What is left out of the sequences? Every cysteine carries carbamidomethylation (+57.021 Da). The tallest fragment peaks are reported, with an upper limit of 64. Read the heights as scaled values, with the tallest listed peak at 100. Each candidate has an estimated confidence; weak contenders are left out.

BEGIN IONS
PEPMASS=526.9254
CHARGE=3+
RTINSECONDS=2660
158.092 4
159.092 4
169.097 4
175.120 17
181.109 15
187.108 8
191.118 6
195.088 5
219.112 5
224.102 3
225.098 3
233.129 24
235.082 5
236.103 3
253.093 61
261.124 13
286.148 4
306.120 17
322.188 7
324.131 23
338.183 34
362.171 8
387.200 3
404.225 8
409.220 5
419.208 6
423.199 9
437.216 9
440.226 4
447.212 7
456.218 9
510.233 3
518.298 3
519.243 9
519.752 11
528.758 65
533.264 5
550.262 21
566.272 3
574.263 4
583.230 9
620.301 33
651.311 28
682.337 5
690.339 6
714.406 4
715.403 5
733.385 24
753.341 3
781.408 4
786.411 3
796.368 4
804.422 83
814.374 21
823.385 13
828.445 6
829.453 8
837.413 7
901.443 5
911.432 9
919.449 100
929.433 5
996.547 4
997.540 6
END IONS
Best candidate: HGEVCPANWRPGAK [90%]
Calculated monoisotopic mass: 1577.7521 Da | Mass error: +1.4 ppm | Matched intensity: 9% | Bonds covered: 6 of 13 | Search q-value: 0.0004 | Protein: thioredoxin-dependent peroxiredoxin (692638, A0A8R2G729) | Location: 217-230 | Protein's organism: Bombyx mori | Neutral mass: 1577.754 Da
Peak annotations: 159.092 = Imm-W | 195.088 = b(2) | 306.120 = b(3)-H2O | 324.131 = b(3) | 423.199 = b(4) | 583.230 = b(5) | 714.406 = y(6) | 828.445 = y(7) | 996.547 = y(9)

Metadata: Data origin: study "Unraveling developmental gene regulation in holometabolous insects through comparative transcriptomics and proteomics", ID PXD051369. Sampled organism(s): Bombyx mori. Sample conditions: material: whole animal; time: egg, freshly laid (white); stage: egg. The proteins underwent trypsin digestion. Precursors were fragmented using HCD; instrument: Orbitrap Exploris 480.